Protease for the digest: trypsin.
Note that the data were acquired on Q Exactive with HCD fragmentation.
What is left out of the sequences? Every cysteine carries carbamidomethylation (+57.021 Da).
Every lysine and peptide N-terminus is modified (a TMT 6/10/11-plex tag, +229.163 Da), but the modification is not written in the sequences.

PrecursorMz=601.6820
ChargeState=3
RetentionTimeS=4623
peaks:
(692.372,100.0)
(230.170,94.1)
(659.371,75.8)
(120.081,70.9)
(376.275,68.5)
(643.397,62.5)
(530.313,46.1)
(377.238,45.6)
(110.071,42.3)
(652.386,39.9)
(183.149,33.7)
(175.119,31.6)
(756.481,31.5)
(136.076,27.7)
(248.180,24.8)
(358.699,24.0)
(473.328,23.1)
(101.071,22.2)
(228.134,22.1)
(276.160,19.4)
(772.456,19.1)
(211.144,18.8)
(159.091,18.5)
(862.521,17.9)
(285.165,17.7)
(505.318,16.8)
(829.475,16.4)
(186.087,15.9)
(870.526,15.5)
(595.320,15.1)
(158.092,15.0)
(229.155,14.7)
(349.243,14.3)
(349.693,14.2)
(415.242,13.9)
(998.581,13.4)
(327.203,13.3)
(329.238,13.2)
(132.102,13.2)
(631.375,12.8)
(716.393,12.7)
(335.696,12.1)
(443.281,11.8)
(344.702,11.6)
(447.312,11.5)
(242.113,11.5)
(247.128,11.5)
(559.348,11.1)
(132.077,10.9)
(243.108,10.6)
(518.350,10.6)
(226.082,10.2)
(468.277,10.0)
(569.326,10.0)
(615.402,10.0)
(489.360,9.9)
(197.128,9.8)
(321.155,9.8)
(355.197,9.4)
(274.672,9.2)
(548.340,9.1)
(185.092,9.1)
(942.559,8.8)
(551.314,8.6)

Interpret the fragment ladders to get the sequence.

The 3+ precursor ion, m/z 601.6820, has neutral mass 1802.024 Da.

Reading the y ions from the C-terminus, with water plus a proton (19.018) as the start:
y1 175.119: +156.101 = R
y ion 595.320: +420.201 = a stretch of undetermined residues
y ion 692.372: +97.052 = P
Remainder from the last y ion to MH+: 1110.66 = a stretch of undetermined residues

b series read N-terminus first; origin at a proton (1.007):
b1 329.238: +328.231 = V with the terminal +229.16
b2 443.281: +114.043 = N
b3 530.313: +87.032 = S
b4 643.397: +113.084 = L/I
b5 756.481: +113.084 = L/I
b6 870.526: +114.045 = N
b7 998.581: +128.055 = Q

Joining the ladders at b 998.581 and y 692.372: 113.09 = L/I

These singly charged ions give only part of the sequence: VNSLLNQLP(420.201 Da)R. I and L are not distinguished.

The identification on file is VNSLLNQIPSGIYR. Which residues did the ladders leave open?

420.201: SGIY, 420.201 by calculation
Whole peptide: calculated 1802.025 Da, measured 1802.024.

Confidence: secure, 99%
Identified fragments: 101.071: imm(Q); 136.076: imm(Y); 158.092: y1-NH3; 175.119: y1; 230.170: cleaved tag; 242.113: PSG internal; 321.155: y2-NH3; 329.238: b1; 355.197: IPSG internal; 443.281: b2; 530.313: b3; 595.320: y5; 615.402: a4; 643.397: b4; 692.372: y6; 756.481: b5; 870.526: b6; 998.581: b7
Likely also present: THTFLLPIFEK, 3+, precursor 602.03. Ions: 376.275: y1; 468.277: b2; 505.318: y2; 569.326: b3; 652.386: y3; 716.393: b4; 829.475: b5; 862.521: y5; 942.559: b6